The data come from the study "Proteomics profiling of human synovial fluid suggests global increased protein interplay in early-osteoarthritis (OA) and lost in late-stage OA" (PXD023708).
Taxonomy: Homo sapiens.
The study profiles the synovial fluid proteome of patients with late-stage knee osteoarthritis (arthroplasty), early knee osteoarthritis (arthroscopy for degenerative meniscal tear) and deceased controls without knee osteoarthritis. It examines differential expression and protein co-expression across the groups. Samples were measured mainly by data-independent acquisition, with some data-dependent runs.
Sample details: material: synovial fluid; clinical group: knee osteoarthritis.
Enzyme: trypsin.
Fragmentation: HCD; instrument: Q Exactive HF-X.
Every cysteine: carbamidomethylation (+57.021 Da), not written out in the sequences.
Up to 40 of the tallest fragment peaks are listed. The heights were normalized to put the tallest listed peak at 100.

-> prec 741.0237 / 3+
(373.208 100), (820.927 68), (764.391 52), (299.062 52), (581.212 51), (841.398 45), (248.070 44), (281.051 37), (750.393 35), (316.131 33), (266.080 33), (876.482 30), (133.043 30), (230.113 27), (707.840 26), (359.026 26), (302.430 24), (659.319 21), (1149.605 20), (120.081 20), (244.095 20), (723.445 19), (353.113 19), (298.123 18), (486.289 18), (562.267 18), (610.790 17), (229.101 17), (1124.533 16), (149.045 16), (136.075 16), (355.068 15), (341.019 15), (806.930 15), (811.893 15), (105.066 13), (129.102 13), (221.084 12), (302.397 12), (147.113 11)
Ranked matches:
1. DHSHGPPLPQGPPPLLPMSCS (99%)
Error: +1.7 ppm
Organism: Homo sapiens
Cleavage: one end was not made by the enzyme
Stretches of unproven order: D1-P6, P7-L8, P9-G11, P17-M18, C20-S21
Ion assignments: 266.080: y(2); 353.113: y(3); 581.212: y(5); 316.131: b(6)++; 841.398: b(8); 562.267: b(11)++; 610.790: b(12)++; 659.319: b(13)++; 707.840: b(14)++; 764.391: b(15)++; 820.927: b(16)++; 248.070: y(2)-H2O; 133.043: imm(C(cam))